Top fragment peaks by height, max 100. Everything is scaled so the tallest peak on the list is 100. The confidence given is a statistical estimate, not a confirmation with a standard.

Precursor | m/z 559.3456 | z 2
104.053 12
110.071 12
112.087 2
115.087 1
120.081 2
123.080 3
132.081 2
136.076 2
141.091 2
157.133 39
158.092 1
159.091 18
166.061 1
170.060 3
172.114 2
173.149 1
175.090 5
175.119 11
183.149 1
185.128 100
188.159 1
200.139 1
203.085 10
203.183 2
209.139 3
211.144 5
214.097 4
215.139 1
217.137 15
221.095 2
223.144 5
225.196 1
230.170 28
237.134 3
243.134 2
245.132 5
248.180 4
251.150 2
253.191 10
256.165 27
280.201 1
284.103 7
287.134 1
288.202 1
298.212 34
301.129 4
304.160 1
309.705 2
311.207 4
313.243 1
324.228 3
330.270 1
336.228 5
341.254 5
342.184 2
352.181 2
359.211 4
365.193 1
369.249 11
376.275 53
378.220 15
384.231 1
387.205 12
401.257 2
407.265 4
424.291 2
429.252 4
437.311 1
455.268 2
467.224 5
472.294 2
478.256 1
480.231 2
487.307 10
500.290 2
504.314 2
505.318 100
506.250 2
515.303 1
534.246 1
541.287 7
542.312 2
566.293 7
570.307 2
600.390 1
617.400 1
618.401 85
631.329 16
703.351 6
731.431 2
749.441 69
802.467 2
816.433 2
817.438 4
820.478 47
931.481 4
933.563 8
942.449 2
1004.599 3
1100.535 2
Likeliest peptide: IALAMIEK[TMT6plex]
Confidence in the match: almost certain, 99%
Modified residues: a TMT 6/10/11-plex tag on K8; Elemental formula: C48[13C]4H93N10[15N]O13S; Intensity explained: 74%; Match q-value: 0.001; Precursor neutral mass: 1116.677 Da; Stretches of unproven order: none
Explained peaks: 104.053 (imm M); 157.133 (a2); 175.090 (internal AM-CO); 185.128 (b2); 203.085 (internal AM); 215.139 (internal IE-CO); 217.137 (internal MI-CO); 230.170 (cleaved tag); 243.134 (internal IE); 245.132 (internal MI); 256.165 (internal ALA); 280.201 (b3-H2O); 298.212 (b3); 341.254 (a4); 369.249 (b4); 376.275 (y1); 387.205 (internal ALAM); 429.252 (internal LAMI); 472.294 (a5); 487.307 (y2-H2O); 500.290 (b5); 505.318 (y2); 600.390 (y3-H2O); 618.401 (y3); 731.431 (y4-H2O); 749.441 (y4); 802.467 (y5-H2O); 820.478 (y5); 933.563 (y6); 1004.599 (y7)

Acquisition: Sample organism: Staphylococcus aureus. Experimental condition: tmt mix: ticagrelor doses and temperatures (2D thermal proteome profiling). For digestion, trypsin was used. Note that the instrument was Q Exactive.